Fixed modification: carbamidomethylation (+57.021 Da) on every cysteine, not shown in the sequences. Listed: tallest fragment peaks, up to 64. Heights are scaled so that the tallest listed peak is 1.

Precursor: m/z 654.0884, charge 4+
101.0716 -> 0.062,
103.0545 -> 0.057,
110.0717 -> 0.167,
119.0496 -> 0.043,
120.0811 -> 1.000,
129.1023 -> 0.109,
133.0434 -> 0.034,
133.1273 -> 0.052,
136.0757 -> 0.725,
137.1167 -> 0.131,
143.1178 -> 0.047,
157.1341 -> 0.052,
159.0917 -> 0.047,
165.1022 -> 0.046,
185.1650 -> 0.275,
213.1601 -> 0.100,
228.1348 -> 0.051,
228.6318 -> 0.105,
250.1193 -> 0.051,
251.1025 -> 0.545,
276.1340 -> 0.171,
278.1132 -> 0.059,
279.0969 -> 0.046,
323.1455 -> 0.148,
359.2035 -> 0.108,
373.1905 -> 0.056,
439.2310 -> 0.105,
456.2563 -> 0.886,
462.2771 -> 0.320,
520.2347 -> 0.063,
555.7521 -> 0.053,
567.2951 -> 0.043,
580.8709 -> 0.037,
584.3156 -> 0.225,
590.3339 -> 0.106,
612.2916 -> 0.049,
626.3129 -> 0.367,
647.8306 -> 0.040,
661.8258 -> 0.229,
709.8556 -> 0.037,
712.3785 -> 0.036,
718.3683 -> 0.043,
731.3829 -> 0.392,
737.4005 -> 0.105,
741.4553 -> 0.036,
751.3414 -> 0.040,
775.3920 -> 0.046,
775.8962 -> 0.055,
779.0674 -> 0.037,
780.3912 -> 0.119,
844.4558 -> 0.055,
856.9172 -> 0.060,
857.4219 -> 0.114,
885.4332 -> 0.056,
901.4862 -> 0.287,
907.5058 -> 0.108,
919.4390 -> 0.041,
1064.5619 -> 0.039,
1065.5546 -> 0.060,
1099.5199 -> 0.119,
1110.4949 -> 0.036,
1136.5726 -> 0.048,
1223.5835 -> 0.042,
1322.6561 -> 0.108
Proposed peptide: VLCALNHSLQDALNYGLFQPPSR, 99%
Modifications: only the fixed ones
Mass error: +2.9 ppm
Share of listed intensity explained: 69%
Backbone bonds with an ion: 13 of 22
Explained peaks:
101.0716 -> 0.062 imm. Q,
103.0545 -> 0.057 unassigned,
110.0717 -> 0.167 imm. H,
119.0496 -> 0.043 unassigned,
120.0811 -> 1.000 imm. F,
129.1023 -> 0.109 unassigned,
133.0434 -> 0.034 imm. C(cam),
133.1273 -> 0.052 unassigned,
136.0757 -> 0.725 imm. Y,
137.1167 -> 0.131 unassigned,
143.1178 -> 0.047 unassigned,
157.1341 -> 0.052 unassigned,
159.0917 -> 0.047 unassigned,
165.1022 -> 0.046 unassigned,
185.1650 -> 0.275 a2,
213.1601 -> 0.100 b2,
228.1348 -> 0.051 internal LN,
228.6318 -> 0.105 y4^2+,
250.1193 -> 0.051 internal NY-CO,
251.1025 -> 0.545 unassigned,
276.1340 -> 0.171 internal FQ,
278.1132 -> 0.059 internal NY,
279.0969 -> 0.046 unassigned,
323.1455 -> 0.148 unassigned,
359.2035 -> 0.108 y3,
373.1905 -> 0.056 b3,
439.2310 -> 0.105 y4-NH3,
456.2563 -> 0.886 y4,
462.2771 -> 0.320 unassigned,
520.2347 -> 0.063 unassigned,
555.7521 -> 0.053 unassigned,
567.2951 -> 0.043 y5-NH3,
580.8709 -> 0.037 unassigned,
584.3156 -> 0.225 y5,
590.3339 -> 0.106 unassigned,
612.2916 -> 0.049 unassigned,
626.3129 -> 0.367 b11^2+,
647.8306 -> 0.040 unassigned,
661.8258 -> 0.229 b12^2+,
709.8556 -> 0.037 b13-NH3^2+,
712.3785 -> 0.036 unassigned,
718.3683 -> 0.043 b13^2+,
731.3829 -> 0.392 y6,
737.4005 -> 0.105 unassigned,
741.4553 -> 0.036 unassigned,
751.3414 -> 0.040 unassigned,
775.3920 -> 0.046 b14^2+,
775.8962 -> 0.055 b14^2+ M+1,
779.0674 -> 0.037 unassigned,
780.3912 -> 0.119 unassigned,
844.4558 -> 0.055 y7,
856.9172 -> 0.060 b15^2+,
857.4219 -> 0.114 b15^2+ M+1,
885.4332 -> 0.056 b16^2+,
901.4862 -> 0.287 y8,
907.5058 -> 0.108 unassigned,
919.4390 -> 0.041 unassigned,
1064.5619 -> 0.039 y9,
1065.5546 -> 0.060 unassigned,
1099.5199 -> 0.119 unassigned,
1110.4949 -> 0.036 unassigned,
1136.5726 -> 0.048 b10,
1223.5835 -> 0.042 unassigned,
1322.6561 -> 0.108 b12

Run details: The sample was sourced from Homo sapiens. Recorded for this sample: extract: diGly (K-epsilon-GG) ubiquitin remnant enrichment; method: triplex SILAC (light/medium/heavy), basic reversed-phase fractionation, Q Exactive; silac mix: light DMSO, medium lenalidomide 1 uM, heavy lenalidomide 10 uM; fraction: 4. Proteins were cut into peptides with trypsin. The spectra were recorded with HCD fragmentation.